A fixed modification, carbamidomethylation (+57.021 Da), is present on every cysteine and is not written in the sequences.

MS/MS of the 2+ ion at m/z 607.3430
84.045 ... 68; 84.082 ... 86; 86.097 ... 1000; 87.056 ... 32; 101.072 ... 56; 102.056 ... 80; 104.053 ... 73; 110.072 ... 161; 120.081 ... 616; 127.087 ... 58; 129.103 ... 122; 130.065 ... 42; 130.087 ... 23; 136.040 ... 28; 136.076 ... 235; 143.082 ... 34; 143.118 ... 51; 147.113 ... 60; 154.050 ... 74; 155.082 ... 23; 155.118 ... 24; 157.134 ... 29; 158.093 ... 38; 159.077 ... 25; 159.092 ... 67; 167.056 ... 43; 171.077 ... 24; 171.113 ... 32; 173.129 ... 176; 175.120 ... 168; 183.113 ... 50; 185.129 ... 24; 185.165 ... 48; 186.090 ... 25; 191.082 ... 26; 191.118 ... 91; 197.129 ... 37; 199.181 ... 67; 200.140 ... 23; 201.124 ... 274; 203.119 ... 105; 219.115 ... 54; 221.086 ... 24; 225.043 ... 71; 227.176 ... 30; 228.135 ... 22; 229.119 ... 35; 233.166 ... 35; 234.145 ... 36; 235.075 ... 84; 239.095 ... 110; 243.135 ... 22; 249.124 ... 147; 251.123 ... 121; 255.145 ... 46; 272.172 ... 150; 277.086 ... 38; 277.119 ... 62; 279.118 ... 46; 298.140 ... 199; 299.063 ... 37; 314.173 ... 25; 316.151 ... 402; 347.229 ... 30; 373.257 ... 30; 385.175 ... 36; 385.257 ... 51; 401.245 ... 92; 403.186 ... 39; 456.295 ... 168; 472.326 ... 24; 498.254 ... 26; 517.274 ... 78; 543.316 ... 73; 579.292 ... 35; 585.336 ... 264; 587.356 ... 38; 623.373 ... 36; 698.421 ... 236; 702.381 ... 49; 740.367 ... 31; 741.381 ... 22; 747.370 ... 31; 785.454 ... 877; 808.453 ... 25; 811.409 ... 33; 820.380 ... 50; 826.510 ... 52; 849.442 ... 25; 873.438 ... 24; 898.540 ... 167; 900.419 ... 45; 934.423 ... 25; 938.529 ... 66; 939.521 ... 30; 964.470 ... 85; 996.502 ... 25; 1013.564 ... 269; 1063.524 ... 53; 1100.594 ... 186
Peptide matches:
1. LSDISLEALPR - confident
Modified residues: none | Precursor error: +0.0 ppm | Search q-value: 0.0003 | Species: Enterobacter cloacae | Precursor neutral mass: 1212.671 Da
Fragment matches: imm L/I at 86.097, y7 at 785.454, b3 at 316.151, b2 at 201.124, y9 at 1013.564, y5 at 585.336, y6 at 698.421, b3-H2O at 298.140, y10 at 1100.594, a2 at 173.129, y4 at 456.295, y1 at 175.120, y8 at 898.540, y2 at 272.172, imm E at 102.056, imm E-H2O at 84.045, y3 at 385.257, b2-H2O at 183.113, y2-NH3 at 255.145, int(SDIS) at 403.186, y1-NH3 at 158.093, int(DI) at 229.119, int(AL-CO) at 157.134, b5-H2O at 498.254, int(LEA) at 314.173, int(AL) at 185.129, int(LE) at 243.135

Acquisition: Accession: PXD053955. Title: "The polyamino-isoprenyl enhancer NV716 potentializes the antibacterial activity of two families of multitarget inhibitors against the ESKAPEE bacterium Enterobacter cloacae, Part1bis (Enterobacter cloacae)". The sample under study is from Enterobacter cloacae. The study tests whether the membrane-permeabilizing enhancer NV716 lets oxadiazolone (OX) and cyclipostin/cyclophostin (CyC) inhibitors act on Enterobacter cloacae. It identifies their protein targets by click-chemistry activity-based protein profiling. Cultures were treated with alkyne probes iBPyneOX or CyC32yne plus NV716, or DMSO plus NV716 as the control. Biotin-clicked proteins were enriched on streptavidin and compared by label-free quantification. Sample conditions: strain: ATCC 23355; material: cell lysate; extract: streptavidin enrichment of click-labelled proteins. Proteolysis: trypsin. Mass spectrometer: Q Exactive Plus. The software merged each recognised isotope cluster into one peak at charge 1.